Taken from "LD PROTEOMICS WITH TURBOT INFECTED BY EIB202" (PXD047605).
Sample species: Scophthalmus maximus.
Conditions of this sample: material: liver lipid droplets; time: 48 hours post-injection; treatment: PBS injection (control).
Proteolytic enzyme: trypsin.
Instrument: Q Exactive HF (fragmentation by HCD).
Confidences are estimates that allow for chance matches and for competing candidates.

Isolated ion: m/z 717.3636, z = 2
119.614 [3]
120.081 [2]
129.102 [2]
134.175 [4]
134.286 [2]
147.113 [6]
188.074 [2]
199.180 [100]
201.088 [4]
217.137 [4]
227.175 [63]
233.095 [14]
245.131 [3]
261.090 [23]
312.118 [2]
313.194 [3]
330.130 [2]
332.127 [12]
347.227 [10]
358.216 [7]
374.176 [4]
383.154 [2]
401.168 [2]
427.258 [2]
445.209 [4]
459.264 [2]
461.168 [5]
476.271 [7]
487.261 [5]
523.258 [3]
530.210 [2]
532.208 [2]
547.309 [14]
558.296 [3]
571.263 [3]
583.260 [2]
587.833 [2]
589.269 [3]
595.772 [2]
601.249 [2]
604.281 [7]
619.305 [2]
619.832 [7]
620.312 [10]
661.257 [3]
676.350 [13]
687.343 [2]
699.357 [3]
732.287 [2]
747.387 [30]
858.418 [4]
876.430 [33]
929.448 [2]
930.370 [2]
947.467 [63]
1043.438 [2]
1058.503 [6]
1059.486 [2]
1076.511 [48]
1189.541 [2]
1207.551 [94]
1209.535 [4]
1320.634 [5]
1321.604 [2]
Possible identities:
1) LIMEAEAEAESIK (99%)
Modifications: none
Molecular formula: C61H104N14O23S
Explained intensity: 88%
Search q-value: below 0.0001
Measured neutral mass: 1432.713 Da
Order taken from the database: S11-I12
Fragment assignments:
147.113	y1
347.227	y3
476.271	y4
547.309	y5
676.350	y6
747.387	y7
876.430	y8
947.467	y9
1076.511	y10
1207.551	y11
604.281	y11^2+
1320.634	y12
227.175	b2
358.216	b3
487.261	b4
558.296	b5
687.343	b6
129.102	y1-H2O
858.418	y8-H2O
1058.503	y10-H2O
1059.486	y10-NH3
1189.541	y11-H2O
199.180	a2
459.264	a4
201.088	internal-EA
217.137	internal-IM-CO
233.095	internal-ME-CO
245.131	internal-IM
261.090	internal-ME
312.118	internal-EAE-H2O
330.130	internal-EAE
332.127	internal-MEA
374.176	internal-IME
401.168	internal-EAEA
445.209	internal-IMEA
461.168	internal-MEAE